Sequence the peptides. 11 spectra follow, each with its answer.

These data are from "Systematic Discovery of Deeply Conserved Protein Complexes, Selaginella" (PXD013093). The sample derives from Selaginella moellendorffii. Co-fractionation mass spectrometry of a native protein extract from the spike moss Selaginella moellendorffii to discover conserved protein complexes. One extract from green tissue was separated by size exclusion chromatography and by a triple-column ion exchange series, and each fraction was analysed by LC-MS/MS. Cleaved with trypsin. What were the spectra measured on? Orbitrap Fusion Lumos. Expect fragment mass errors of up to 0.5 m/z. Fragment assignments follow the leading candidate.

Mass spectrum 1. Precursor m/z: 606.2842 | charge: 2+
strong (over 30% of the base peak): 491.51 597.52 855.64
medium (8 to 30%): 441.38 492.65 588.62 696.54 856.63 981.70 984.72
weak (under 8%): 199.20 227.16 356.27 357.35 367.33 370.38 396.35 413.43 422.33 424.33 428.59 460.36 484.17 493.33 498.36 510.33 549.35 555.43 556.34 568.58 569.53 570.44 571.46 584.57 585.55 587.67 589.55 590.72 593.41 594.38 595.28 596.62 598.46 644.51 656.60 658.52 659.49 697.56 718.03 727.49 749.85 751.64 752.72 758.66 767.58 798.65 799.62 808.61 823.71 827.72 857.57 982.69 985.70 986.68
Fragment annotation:
510.33 y4
696.54 y6 +VS
981.70 y9 +PGM
491.51 y9^2
493.33 y4-NH3
367.33 b4-H2O
498.36 b5-H2O
697.56 y6 13C
982.69 y9 13C
Best hit: ETPGMVSFSEK
ID confidence: confident
Close rivals: none
Mods: none; Elemental formula: C52H82N12O19S

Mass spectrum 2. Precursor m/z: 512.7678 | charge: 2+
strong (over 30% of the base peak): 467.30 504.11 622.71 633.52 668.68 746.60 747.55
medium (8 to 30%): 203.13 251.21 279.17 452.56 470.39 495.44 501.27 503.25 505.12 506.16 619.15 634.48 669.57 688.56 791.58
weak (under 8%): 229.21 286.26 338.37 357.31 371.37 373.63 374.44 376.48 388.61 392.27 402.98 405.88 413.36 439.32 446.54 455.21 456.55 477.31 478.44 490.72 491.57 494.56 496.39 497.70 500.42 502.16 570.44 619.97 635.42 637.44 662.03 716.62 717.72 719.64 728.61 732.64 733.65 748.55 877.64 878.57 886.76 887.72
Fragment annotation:
371.37 y3 +HSK
470.39 y4 +V
633.52 y5 +Y
746.60 y6 +I
877.64 y7 +M
279.17 b2 +FM
392.27 b3 +I
791.58 b6 +YVH
878.57 b7 +S
728.61 y6-H2O
251.21 a2
504.11 parent-H2O^2
634.48 y5 13C
747.55 y6 13C
Best hit: FMIYVHSK
ID confidence: confident
Close rivals: none
Mods: none; Elemental formula: C49H73N11O11S

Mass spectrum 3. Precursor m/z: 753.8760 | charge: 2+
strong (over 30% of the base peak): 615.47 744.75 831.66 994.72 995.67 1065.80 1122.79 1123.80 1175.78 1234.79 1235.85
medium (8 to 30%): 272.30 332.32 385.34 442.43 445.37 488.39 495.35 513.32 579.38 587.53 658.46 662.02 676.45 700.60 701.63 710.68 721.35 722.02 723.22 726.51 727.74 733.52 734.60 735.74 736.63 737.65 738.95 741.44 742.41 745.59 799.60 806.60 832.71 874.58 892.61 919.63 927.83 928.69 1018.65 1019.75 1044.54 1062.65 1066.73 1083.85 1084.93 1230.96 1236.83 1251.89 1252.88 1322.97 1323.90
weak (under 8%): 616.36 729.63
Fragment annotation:
332.32 y3 +NAK
445.37 y4 +I
615.47 y6 +GL
744.75 y7 +E
831.66 y8 +S
994.72 y9 +Y
1065.80 y10 +A
1122.79 y11 +G
1251.89 y12 +E
1322.97 y13 +A
662.02 y13^2
710.68 y14^2 +P
385.34 b4
442.43 b5 +G
513.32 b6 +A
676.45 b7 +Y
892.61 b9 +SE
1062.65 b11 +GL
1175.78 b12 +I
1234.79 y12-NH3
495.35 b6-H2O
658.46 b7-H2O
874.58 b9-H2O
616.36 y6 13C
745.59 y7 13C
832.71 y8 13C
995.67 y9 13C
1066.73 y10 13C
1123.80 y11 13C
1235.85 y12-NH3 13C
1252.88 y12 13C
1323.90 y13 13C
Best hit: SPAEGAYSEGLINAK
ID confidence: confident
Close rivals: none
Mods: none; Elemental formula: C65H103N17O24

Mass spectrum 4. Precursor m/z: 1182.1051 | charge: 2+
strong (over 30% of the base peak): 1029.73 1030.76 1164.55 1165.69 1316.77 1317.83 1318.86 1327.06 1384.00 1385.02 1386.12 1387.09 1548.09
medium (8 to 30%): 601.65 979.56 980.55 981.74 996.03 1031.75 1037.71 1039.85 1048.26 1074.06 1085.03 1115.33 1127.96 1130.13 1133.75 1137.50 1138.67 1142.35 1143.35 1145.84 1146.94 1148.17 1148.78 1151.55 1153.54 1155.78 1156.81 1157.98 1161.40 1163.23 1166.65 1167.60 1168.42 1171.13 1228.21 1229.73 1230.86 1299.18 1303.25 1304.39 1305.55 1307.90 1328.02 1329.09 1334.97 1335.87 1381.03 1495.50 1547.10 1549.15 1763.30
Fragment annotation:
601.65 y5
1029.73 y9
1229.73 y11 +SL
1327.06 y12 +P
1384.00 y13 +G
1547.10 y14 +Y
1037.71 b10
1334.97 b13 +PSL
1316.77 b13-H2O
1030.76 y9 13C
1328.02 y12 13C
1385.02 y13 13C
1548.09 y14 13C
Best hit: VGIFDADVYGPSLPTMVSPELR
ID confidence: probable
Close rivals: none
Mods: none; Elemental formula: C107H167N25O33S

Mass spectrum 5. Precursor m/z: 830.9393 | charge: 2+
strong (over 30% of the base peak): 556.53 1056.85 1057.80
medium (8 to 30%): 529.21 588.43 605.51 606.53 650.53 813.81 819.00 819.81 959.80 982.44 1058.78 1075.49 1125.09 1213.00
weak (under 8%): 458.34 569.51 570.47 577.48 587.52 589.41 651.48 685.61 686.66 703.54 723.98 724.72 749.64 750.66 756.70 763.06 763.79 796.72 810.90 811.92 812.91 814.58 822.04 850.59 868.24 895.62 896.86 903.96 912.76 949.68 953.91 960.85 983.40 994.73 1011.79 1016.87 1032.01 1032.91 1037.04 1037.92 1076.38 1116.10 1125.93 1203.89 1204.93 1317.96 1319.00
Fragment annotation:
650.53 y6
749.64 y7 +V
959.80 y9 +PL
1056.85 y10 +P
529.21 y10^2
1203.89 y11 +F
1317.96 y12 +N
458.34 b4
605.51 b5 +F
912.76 b8 +PPL
1011.79 b9 +V
587.52 b5-H2O
588.43 b5-NH3
685.61 b6-NH3
895.62 b8-NH3
994.73 b9-NH3
577.48 a5
589.41 b5-NH3 13C
606.53 b5 13C
651.48 y6 13C
686.66 b6-NH3 13C
750.66 y7 13C
1057.80 y10 13C
1204.93 y11 13C
1319.00 y12 13C
Best hit: TLENFPPLVFAGEAR
ID confidence: confident
Close rivals: none
Mods: none; Elemental formula: C77H117N19O22

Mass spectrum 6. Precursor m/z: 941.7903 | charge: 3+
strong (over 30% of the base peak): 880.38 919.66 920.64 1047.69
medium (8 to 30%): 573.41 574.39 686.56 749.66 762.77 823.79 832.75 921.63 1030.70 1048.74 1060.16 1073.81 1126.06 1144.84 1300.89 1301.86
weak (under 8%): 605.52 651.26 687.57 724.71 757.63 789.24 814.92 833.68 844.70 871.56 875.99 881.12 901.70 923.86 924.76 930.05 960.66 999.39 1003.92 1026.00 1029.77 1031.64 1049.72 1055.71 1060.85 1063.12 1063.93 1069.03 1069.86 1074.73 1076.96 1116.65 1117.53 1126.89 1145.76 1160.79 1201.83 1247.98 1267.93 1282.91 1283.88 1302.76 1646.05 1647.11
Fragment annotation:
919.66 y9
1047.69 y10 +Q
1160.79 y11 +I
762.77 y14^2 +FES
960.66 b10
1073.81 b11 +I
1144.84 b12 +A
1201.83 b13 +G
1300.89 b14 +V
724.71 b15^2 +F
789.24 b16^2 +E
832.75 b17^2 +S
901.70 y9-H2O
1029.77 y10-H2O
1030.70 y10-NH3
757.63 b8-NH3
1055.71 b11-H2O
823.79 b17-H2O^2
880.38 b18-H2O^2
920.64 y9 13C
1031.64 y10-NH3 13C
1048.74 y10 13C
1074.73 b11 13C
1145.76 b12 13C
1301.86 b14 13C
Best hit: VAESNTATGEIAGVFESIQPSDTDLGSK
ID confidence: probable
Close rivals: none
Mods: none; Elemental formula: C119H191N31O48

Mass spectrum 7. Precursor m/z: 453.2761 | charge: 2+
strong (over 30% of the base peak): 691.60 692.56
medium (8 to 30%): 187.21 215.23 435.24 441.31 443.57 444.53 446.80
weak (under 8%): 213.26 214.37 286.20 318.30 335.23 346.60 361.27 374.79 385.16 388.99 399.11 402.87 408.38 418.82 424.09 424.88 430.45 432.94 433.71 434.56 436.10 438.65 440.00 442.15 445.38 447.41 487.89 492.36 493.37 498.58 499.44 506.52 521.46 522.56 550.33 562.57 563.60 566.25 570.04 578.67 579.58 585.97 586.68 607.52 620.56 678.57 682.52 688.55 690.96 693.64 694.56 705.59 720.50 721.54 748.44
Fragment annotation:
408.38 y4
521.46 y5 +L
620.56 y6 +V
691.60 y7 +A
215.23 b2 +TI
187.21 a2 or y2-NH3
444.53 parent-H2O^2
692.56 y7 13C
Best hit: TIAVLGFGK
ID confidence: probable
Close rivals: none
Mods: none; Elemental formula: C43H72N10O11

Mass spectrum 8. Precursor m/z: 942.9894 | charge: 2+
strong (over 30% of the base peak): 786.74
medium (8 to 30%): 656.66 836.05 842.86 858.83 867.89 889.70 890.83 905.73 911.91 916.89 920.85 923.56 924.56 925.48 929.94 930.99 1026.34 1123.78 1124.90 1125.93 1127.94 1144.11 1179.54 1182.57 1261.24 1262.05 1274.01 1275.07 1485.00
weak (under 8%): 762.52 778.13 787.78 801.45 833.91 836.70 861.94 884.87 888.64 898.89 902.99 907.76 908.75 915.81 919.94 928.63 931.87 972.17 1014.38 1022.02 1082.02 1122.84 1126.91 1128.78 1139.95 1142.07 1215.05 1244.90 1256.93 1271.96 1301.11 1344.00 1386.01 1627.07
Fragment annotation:
656.66 y6
884.87 y8 +EV
1127.94 y10 +QD
1256.93 y11 +E
1344.00 y12 +S
786.74 y14^2 +PM
836.05 y15^2 +V
1485.00 b14
1128.78 y10 13C
Best hit: VDVPMSEQDEVAAILLR
ID confidence: confident
Close rivals: none
Mods: none; Elemental formula: C81H137N21O28S

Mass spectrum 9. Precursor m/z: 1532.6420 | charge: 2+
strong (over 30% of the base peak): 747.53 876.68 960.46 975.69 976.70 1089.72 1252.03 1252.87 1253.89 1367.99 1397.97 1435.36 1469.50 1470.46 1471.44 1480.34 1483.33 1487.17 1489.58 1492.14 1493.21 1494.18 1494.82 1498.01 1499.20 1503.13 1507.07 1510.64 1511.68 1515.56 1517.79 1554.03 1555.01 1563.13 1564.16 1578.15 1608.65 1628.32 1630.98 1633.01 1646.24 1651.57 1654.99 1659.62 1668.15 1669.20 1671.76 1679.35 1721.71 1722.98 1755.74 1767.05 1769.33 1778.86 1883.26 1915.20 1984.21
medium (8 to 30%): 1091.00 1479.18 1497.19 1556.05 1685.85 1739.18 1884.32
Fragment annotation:
747.53 y6
876.68 y7 +E
975.69 y8 +V
1089.72 y9 +N
1252.87 y10 +Y
1367.99 y11 +D
1554.03 y13 +GE
1668.15 y14 +N
1767.05 y15 +V
1397.97 b13
1511.68 b14 +N
1253.89 y10 13C
1555.01 y13 13C
1669.20 y14 13C
Best hit: MGMADIYEGNTDVNGEDYNVETLDENR
ID confidence: probable
Close rivals: none
Mods: none; Elemental formula: C125H190N34O52S2

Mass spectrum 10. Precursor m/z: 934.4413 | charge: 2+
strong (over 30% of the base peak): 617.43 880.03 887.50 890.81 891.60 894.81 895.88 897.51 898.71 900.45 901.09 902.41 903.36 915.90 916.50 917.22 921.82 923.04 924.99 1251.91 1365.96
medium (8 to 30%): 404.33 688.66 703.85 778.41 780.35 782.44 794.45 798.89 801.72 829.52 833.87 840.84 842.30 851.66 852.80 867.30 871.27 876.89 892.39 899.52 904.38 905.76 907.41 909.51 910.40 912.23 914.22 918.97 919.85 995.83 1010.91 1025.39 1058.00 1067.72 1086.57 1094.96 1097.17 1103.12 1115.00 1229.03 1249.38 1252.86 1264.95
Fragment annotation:
617.43 y6
688.66 y7 +A
801.72 y8 +L
1264.95 y12
1365.96 y13 +T
404.33 b3 +[Acetyl]-M[Oxidation]DV
1067.72 b9
1251.91 b11 +LA
1252.86 b11 13C
Best hit: [Acetyl]-M[Oxidation]DVVTSTQM[Oxidation]LAGQGIDK
ID confidence: probable
Close rivals: none
Mods: acetylation on the N-terminus, oxidation on M1 and oxidation on M9; Elemental formula: C76H130N20O30S2

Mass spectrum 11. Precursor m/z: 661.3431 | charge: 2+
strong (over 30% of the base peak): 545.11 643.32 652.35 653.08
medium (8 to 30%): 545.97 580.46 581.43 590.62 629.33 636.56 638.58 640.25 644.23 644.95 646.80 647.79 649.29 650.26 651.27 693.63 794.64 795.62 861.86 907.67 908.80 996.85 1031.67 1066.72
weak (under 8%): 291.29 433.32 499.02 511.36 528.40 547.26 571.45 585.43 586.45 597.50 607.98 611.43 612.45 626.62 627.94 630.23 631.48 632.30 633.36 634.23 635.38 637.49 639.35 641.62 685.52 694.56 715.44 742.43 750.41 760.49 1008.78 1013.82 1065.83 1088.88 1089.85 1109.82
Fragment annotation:
291.29 y3 +GSK
433.32 y5 +AA
580.46 y6 +M[Oxidation]
693.63 y7 +I
794.64 y8 +T
907.67 y9 +L
1008.78 y10 +T
1065.83 y11 +G
590.62 y12^2 +N
528.40 b6
629.33 b7 +T
742.43 b8 +I
1031.67 b11 +M[Oxidation]AA
1088.88 b12 +G
511.36 b6-NH3
611.43 b7-H2O
612.45 b7-NH3
652.35 parent-H2O^2
630.23 b7 13C
694.56 y7 13C
795.62 y8 13C
908.80 y9 13C
1089.85 b12 13C
Best hit: AANGTLTIM[Oxidation]AAGSK
ID confidence: confident
Close rivals: none
Mods: oxidation on M9; Elemental formula: C54H96N16O20S